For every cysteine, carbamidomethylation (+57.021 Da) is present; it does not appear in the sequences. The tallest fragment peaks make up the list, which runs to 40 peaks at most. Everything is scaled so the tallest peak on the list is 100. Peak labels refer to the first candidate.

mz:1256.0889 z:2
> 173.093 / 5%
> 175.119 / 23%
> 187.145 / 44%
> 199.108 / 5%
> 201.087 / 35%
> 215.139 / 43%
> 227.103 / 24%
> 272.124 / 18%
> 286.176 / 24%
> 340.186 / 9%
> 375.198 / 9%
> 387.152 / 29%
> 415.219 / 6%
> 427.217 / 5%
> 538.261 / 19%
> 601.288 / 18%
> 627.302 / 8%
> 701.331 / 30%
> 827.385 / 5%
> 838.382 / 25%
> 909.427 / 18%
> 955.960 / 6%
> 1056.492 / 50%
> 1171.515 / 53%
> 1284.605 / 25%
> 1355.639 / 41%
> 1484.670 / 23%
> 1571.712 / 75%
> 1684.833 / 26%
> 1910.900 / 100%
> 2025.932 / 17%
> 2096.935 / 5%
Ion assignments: y1 +R 175.12 | y3 +AE 375.20 | y4 +Y 538.26 | y5 +Y 701.33 | y6 +H 838.38 | y7 +A 909.43 | y8 +F 1056.49 | y9 +D 1171.52 | y10 +I 1284.61 | y11 +A 1355.64 | y12 +E 1484.67 | y13 +S 1571.71 | y16 +PEI 1910.90 | y16++ 955.96 | y17 +D 2025.93 | y18 +A 2096.94 | b2 +TI 215.14 | b3 +A 286.18 | b4 +E 415.22 | b6 +AD 601.29 | b8 +PE 827.39 | a2 187.15 | AE-CO internal 173.09 | PE-CO internal 199.11 | AE internal 201.09 | PE internal 227.10 | AEA internal 272.12 | PEI internal 340.19 | AEAD internal 387.15 | PEIS internal 427.22 | PEISEA internal 627.30
Sequences that fit:
1. TIAEADPEISEAIDFAHYYAER, 0.99
Mass error: +1.2 ppm | Bond coverage: 18 of 21 | Precursor neutral mass: 2510.163 Da | Order not fixed by the main ion series: T1-I2, P7-E8, A20-E21

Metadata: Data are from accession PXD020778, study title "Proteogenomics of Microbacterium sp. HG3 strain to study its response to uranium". Species: Microbacterium sp. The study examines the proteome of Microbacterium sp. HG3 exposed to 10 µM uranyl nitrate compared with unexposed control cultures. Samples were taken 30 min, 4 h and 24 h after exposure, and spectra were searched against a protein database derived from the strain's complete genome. Conditions of this sample: strain: HG3. The proteins underwent trypsin digestion. The spectra were recorded on Q Exactive HF.